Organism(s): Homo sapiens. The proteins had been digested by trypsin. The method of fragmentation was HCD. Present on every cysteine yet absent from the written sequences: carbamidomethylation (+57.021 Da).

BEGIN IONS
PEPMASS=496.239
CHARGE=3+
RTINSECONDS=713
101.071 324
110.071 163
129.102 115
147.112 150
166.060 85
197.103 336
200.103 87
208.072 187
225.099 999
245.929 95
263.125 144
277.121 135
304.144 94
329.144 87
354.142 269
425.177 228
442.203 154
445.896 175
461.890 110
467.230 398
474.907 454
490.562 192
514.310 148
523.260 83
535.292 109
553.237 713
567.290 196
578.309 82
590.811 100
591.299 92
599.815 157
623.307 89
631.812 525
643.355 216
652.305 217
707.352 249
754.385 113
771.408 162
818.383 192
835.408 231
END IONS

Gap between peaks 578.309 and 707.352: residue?
The two peaks differ by 129.043; this matches glutamate (E), residue mass 129.043.

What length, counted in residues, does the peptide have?
Residue count: 12.

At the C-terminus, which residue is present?
Lysine (K)

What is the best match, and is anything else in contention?
SHEAQVQEM(+15.99)RQK - 0.99

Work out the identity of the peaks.
101.071,imm Q
110.071,imm H
129.102,y1-18
147.112,y1
197.103,a2
200.103,internal AQ
225.099,b2
277.121,b5^2+
304.144,internal M(+15.99)R
329.144,internal EAQ
354.142,b3
425.177,b4
467.230,y11^3+
474.907,precursor-64^3+
490.562,precursor-17^3+
514.310,y4-64
523.260,y8-17^2+
535.292,y9-64^2+
553.237,b5
567.290,y9^2+
578.309,y4
599.815,y10-64^2+
631.812,y10^2+
643.355,y5-64
652.305,b6
707.352,y5
771.408,y6-64
818.383,y6-17
835.408,y6